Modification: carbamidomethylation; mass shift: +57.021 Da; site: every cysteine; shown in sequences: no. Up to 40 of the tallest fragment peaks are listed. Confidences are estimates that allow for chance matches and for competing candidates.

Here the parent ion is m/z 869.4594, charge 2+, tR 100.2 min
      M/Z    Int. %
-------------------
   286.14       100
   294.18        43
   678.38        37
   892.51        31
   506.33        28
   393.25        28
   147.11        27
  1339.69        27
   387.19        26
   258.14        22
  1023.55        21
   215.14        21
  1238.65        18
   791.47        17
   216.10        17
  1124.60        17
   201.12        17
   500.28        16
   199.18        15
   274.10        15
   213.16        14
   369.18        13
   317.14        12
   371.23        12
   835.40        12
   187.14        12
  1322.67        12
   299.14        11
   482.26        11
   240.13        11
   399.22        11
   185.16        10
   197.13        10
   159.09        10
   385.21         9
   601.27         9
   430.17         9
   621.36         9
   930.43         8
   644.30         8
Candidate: GDIITNTMTLGDIVFK
Confidence: firm
Modified residues: none | Chemical formula: C77H128N18O25S | Calculated mass: 1736.9019 Da | Error: +1.4 ppm | Matched intensity: 84% | Bond coverage: 13 of 15 | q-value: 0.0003 | Species: Equus caballus | Residues whose order the peaks leave open: G1-I3
Annotation:
147.11  y1
294.18  y2
393.25  y3
506.33  y4
621.36  y5
678.38  y6
791.47  y7
892.51  y8
1023.55  y9
1124.60  y10
1238.65  y11
1339.69  y12
286.14  b3
399.22  b4
500.28  b5
1322.67  y12-NH3
482.26  b5-H2O
930.43  b9-NH3
258.14  a3
371.23  a4
185.16  internal IV-CO
187.14  internal IT-CO
197.13  internal IT-H2O
213.16  internal IV
215.14  internal IT
216.10  internal TN
299.14  internal TNT-H2O
317.14  internal TNT
385.21  internal GDIV
387.19  internal TLGD

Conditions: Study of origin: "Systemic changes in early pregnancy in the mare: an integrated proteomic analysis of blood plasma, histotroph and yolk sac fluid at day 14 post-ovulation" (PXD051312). Sample from Equus caballus. Cleaved with trypsin. The spectra were recorded with HCD fragmentation.